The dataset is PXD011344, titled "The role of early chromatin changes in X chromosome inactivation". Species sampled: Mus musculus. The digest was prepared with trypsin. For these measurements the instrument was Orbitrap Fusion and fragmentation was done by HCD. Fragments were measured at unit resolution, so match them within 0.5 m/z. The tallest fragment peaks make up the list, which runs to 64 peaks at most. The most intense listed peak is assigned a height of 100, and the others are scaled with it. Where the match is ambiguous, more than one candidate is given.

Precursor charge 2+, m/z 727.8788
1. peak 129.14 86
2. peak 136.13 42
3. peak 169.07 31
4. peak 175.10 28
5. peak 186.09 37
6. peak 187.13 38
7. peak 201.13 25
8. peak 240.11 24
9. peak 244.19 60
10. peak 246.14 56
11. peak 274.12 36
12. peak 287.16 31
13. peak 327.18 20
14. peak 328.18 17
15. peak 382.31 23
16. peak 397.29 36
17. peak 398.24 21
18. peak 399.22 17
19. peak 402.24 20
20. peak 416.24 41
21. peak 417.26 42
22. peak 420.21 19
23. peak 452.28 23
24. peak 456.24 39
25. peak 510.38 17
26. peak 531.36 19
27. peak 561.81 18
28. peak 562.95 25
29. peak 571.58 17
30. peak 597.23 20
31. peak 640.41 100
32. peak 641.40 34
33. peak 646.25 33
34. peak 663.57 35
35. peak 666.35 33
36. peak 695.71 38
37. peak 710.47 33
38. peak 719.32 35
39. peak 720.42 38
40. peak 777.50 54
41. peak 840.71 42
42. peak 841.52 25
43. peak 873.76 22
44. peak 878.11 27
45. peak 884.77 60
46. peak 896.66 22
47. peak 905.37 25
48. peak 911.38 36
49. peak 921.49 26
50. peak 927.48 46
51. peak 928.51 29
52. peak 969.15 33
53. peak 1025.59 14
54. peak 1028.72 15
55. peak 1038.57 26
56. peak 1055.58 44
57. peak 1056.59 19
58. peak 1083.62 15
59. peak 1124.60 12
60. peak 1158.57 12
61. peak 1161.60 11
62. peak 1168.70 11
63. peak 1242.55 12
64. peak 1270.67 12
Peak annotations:
- 244.19: y2 +PK
- 456.24: y4 +PD
- 640.41: y6 +PS
- 927.48: y9 +SSI
- 1055.58: y10 +Q
- 1168.70: y11 +L
- 186.09: b2 +GQ
- 287.16: b3 +T
- 129.14: y1-H2O
- 1038.57: y10-NH3
- 169.07: b2-NH3
- 382.31: b4-H2O
- 510.38: b5-H2O
- 597.23: b6-H2O
- 641.40: y6+i
- 928.51: y9+i
- 1056.59: y10+i
Rank 1: GQTLQSSIPSPDPK [99%]
Modified residues: none | Molecular formula: C62H103N17O23 | Theoretical neutral mass: 1453.7413 Da | Mass error: +1.2 ppm | Matched intensity: 33% | Cleavages seen: 7 of 13 | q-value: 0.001 | Species: Mus musculus